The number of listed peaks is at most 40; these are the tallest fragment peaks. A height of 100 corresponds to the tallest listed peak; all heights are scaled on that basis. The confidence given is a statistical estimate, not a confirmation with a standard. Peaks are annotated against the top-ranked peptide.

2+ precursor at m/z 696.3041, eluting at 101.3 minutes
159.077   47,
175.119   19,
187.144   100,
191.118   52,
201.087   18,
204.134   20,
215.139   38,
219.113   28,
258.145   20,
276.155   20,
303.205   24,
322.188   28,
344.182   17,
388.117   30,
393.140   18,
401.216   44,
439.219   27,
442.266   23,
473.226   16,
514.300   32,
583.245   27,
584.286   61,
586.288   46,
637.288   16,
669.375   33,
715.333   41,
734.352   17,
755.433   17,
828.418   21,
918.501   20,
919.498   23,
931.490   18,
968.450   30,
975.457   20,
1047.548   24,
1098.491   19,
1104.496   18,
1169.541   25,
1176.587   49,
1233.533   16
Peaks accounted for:
276.155,y2 +EK
439.219,y3 +Y
586.288,y4 +F
715.333,y5 +E
828.418,y6 +I
975.457,y7 +M[Oxidation]
1104.496,y8 +E
1233.533,y9 +E
159.077,b2 +SA
258.145,y2-H2O
1169.541,y9-CH4SO
Proposed sequence: SAEEM[Oxidation]IEFYEK
Certainty: confident
Molecular formula: C61H90N12O23S | Bond coverage: 8 of 10 | Observed mass: 1390.594 Da | Order not shown by the fragments: S1-A2, E10-K11
Probable second peptide in the scan: TLEEYQILPER, 2+, precursor 695.86. Ions: y1 175.119, b2 215.139, b3 344.182, y3 401.216, b4 473.226, y4 514.300, y7 918.501, y8 1047.548, y9 1176.587

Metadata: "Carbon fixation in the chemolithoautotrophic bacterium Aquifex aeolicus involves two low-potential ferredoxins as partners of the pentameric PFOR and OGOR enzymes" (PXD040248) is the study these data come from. Species: Aquifex aeolicus. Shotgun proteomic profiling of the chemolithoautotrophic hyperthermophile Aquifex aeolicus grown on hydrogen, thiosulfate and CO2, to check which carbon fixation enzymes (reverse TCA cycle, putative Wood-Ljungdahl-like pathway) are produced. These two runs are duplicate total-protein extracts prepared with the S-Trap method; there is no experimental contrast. Sample details: strain: VF5; material: cells; medium: SME mineral medium with H2/CO2 and thiosulfate; time: late exponential phase; extract: soluble fraction. enzyme=trypsin. Acquisition details: instrument Q Exactive, fragmentation HCD.